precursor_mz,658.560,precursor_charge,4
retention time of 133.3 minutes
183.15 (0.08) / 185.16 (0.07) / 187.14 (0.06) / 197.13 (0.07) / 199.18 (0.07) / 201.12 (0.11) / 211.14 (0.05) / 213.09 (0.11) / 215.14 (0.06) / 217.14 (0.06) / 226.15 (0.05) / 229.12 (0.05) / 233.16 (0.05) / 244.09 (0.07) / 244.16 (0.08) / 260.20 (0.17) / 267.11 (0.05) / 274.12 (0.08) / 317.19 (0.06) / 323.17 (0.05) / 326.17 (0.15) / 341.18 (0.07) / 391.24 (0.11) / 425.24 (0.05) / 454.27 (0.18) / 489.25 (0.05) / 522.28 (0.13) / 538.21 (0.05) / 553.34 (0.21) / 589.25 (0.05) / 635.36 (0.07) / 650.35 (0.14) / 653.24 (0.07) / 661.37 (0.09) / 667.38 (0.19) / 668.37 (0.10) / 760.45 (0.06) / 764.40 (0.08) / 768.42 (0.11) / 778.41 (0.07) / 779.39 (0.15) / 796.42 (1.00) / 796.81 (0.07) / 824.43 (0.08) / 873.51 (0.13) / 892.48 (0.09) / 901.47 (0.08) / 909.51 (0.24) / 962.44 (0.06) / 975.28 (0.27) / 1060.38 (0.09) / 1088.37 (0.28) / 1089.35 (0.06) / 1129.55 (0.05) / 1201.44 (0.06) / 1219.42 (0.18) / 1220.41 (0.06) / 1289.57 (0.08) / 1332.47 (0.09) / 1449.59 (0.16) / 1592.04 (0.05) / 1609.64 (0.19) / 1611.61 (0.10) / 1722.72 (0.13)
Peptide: KPDIVNEIIC(cam)C(cam)C(cam)NNHEIMMLK
Probability: 0.99
Matched intensity: 63%
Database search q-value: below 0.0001
Interpreted peaks: 201.12 -> DI-CO internal, 213.09 -> PD internal, 226.15 -> b2, 229.12 -> DI internal, 244.09 -> NE internal, 260.20 -> y2, 267.11 -> HE internal, 274.12 -> IC(cam) internal, 323.17 -> b3-H2O, 326.17 -> PDI internal, 341.18 -> b3, 391.24 -> y3, 425.24 -> PDIV internal, 454.27 -> b4, 522.28 -> y4, 553.34 -> b5, 635.36 -> y5, 650.35 -> b6-NH3, 667.38 -> b6, 764.40 -> y6, 768.42 -> a7, 778.41 -> b7-H2O, 779.39 -> b7-NH3, 796.42 -> b7, 796.81 -> y12-NH3²⁺, 892.48 -> b8-NH3, 901.47 -> y7, 909.51 -> b8, 1129.55 -> y9, 1289.57 -> y10, 1449.59 -> y11, 1609.64 -> y12, 1722.72 -> y13

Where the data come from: The sample was obtained from Schistosoma mansoni. Sample conditions: material: male posterior third (back end); time: adult, 45 days after mouse infection; sex: male. Enzymatic digestion was performed using trypsin.